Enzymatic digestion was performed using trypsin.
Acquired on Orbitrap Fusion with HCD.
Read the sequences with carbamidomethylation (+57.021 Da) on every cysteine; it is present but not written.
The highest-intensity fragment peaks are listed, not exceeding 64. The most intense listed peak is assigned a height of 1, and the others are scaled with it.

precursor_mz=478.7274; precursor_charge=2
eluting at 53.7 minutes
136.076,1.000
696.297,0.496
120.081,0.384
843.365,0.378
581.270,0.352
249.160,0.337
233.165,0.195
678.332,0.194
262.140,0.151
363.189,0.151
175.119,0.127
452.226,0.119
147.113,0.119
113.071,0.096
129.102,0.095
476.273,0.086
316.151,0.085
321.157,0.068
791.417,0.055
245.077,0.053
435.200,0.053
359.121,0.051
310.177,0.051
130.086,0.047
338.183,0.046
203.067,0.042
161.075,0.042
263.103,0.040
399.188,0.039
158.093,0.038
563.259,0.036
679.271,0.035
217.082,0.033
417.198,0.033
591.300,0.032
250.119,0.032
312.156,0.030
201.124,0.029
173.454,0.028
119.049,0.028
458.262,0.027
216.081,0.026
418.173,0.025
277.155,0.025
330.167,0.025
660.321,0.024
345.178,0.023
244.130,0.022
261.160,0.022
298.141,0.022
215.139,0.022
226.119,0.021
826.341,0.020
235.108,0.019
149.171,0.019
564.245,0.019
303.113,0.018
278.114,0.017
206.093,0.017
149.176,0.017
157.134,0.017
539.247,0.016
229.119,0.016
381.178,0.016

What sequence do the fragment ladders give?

The precursor ion (m/z 478.7274, charge 2+) has a neutral mass of 955.440 Da.

y ions in order from the C-terminus, measured from water plus a proton (19.018):
y1 175.119: +156.101 = R
y2 338.183: +163.064 = Y
y3 452.226: +114.043 = N
y4 581.270: +129.044 = E
y5 696.297: +115.027 = D
y6 843.365: +147.068 = F
MH+ - last y ion: 113.08 = L/I

The assignment is IFDENYR, and calculation gives its mass as 955.440 Da. The ladders do not distinguish L from I.

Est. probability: 0.99
Assignments:
- y(1) +R, 175.119
- y(2) +Y, 338.183
- y(3) +N, 452.226
- y(4) +E, 581.270
- y(5) +D, 696.297
- y(6) +F, 843.365
- b(2) +IF, 261.160
- y(1)-NH3, 158.093
- y(2)-NH3, 321.157
- y(3)-NH3, 435.200
- y(4)-H2O, 563.259
- y(4)-NH3, 564.245
- y(5)-NH3, 679.271
- y(6)-NH3, 826.341
- a(2), 233.165
- int DE-CO, 217.082
- int FD-CO, 235.108
- int DE, 245.077
- int NY-CO, 250.119
- int FD, 263.103
- int NY, 278.114
- int DEN, 359.121
- imm. F, 120.081
- imm. Y, 136.076